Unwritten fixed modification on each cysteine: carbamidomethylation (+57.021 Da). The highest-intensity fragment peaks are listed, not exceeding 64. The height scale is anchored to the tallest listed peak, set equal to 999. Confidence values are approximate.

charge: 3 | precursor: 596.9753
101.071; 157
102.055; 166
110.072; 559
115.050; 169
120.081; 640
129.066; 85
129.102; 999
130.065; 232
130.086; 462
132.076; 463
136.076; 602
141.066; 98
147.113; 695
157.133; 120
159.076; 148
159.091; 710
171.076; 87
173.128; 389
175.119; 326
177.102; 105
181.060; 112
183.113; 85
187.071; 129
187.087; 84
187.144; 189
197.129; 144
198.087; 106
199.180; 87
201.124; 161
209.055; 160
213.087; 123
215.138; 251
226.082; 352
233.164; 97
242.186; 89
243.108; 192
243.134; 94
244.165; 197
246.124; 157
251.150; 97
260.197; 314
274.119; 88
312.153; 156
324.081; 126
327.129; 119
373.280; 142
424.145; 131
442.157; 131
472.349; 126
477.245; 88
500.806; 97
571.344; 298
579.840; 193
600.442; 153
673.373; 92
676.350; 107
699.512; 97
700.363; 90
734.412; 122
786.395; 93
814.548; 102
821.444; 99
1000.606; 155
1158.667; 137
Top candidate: NQN(deam)SWGTGEDVKVILK (confidence 0.98)
Chemical formula: C78H125N21O27
Calculated mass: 1787.9054 Da
Explained intensity: 41%
Bond coverage: 10 of 15
Observed mass: 1787.904 Da
Stretches of unproven order: N1-Q2, N3-W5, G6-T7, G8-E9
Fragment matches: immonium Q = 101.07 | immonium E = 102.06 | y1-H2O = 129.10 | y1-NH3 = 130.09 | y1 = 147.11 | immonium W = 159.09 | y3²⁺ = 187.14 | b2-NH3 = 226.08 | y2-H2O = 242.19 | b2 = 243.11 | y2 = 260.20 | y3 = 373.28 | y4 = 472.35 | y9²⁺ = 500.81 | y11²⁺ = 579.84 | y5 = 600.44 | y6 = 699.51 | y7 = 814.55 | y9 = 1000.61 | y11 = 1158.67

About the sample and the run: The sample was prepared from Homo sapiens. Sample conditions: material: peripheral blood mononuclear cells; treatment: inflammatory stimulation plus dexamethasone; extract: nuclear proteins; method: Q Exactive LC-MS/MS. The digest was prepared with trypsin. Frag. method: HCD.